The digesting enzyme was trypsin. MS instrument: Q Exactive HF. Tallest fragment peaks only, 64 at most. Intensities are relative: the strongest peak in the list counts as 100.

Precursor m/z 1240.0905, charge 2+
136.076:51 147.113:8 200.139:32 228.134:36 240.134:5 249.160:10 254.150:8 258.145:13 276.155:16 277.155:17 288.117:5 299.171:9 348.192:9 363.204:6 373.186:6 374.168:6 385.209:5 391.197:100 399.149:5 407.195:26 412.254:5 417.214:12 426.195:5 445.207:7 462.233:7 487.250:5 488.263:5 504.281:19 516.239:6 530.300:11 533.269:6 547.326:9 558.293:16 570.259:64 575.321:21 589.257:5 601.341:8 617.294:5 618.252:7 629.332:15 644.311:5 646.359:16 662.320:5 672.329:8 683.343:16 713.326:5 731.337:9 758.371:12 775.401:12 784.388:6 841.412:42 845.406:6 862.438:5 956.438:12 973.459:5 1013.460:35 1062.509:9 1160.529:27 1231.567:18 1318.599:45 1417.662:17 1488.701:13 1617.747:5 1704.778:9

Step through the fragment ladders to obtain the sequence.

The precursor, m/z 1240.0905 with charge state 2+, has neutral mass 2478.166 Da.

From a start of water plus a proton (19.018), the y ions read from the C-terminal end:
y1 147.113: +128.095 = K
y2 276.155: +129.042 = E
y3 407.195: +131.040 = M
y4 570.259: +163.064 = Y
y5 683.343: +113.084 = L/I
y6 784.388: +101.045 = T
y7 841.412: +57.024 = G
y8 956.438: +115.026 = D
y9 1013.460: +57.022 = G
y10 1160.529: +147.069 = F
y11 1231.567: +71.038 = A
y12 1318.599: +87.032 = S
y13 1417.662: +99.063 = V
y14 1488.701: +71.039 = A
y15 1617.747: +129.046 = E
y16 1704.778: +87.031 = S
Subtract the last y ion from the whole peptide (MH+): 774.40 = residues not identified by this step

The b series goes from the N-terminus, and its starting value is a proton (1.007):
b2 228.134: +227.127 = a gap that may be A + R, or L/I + N, or Q + V (this step gives no order)
b3 391.197: +163.063 = Y
b4 504.281: +113.084 = L/I
b5 575.321: +71.040 = A
b6 646.359: +71.038 = A
b7 775.401: +129.042 = E
b8 862.438: +87.037 = S
b10 1062.509: +200.071 = a gap that may be A + E (this step gives no order)

Partial sequence: [gap 227.127]YLAAESEAVSAFGDGTLYMEK. Any L could be I.

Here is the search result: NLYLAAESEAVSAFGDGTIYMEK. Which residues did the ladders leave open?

227.127 = NL (calculated 227.127)
Whole peptide: calculated 2478.162 Da, measured 2478.166.

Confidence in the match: 99%
Ions assigned:
391.197 b(3)
570.259 y(4)
136.076 Y immonium
1318.599 y(12)
841.412 y(7)
228.134 b(2)
1013.460 y(9)
200.139 a(2)
1160.529 y(10)
407.195 y(3)
575.321 b(5)
504.281 b(4)
1231.567 y(11)
277.155 internal LY
1417.662 y(13)
558.293 b(5)-NH3
646.359 b(6)
683.343 y(5)
276.155 y(2)
629.332 b(6)-NH3
1488.701 y(14)
258.145 y(2)-H2O
775.401 b(7)
956.438 y(8)
758.371 b(7)-NH3
249.160 internal LY-CO
348.192 internal YLA
1704.778 y(16)
1062.509 b(10)
547.326 a(5)
147.113 y(1)
374.168 b(3)-NH3
363.204 a(3)
784.388 y(6)
845.406 b(8)-NH3
373.186 b(3)-H2O
973.459 b(9)-H2O
862.438 b(8)
288.117 internal AES
1617.747 y(15)
487.250 b(4)-NH3
385.209 internal LAAE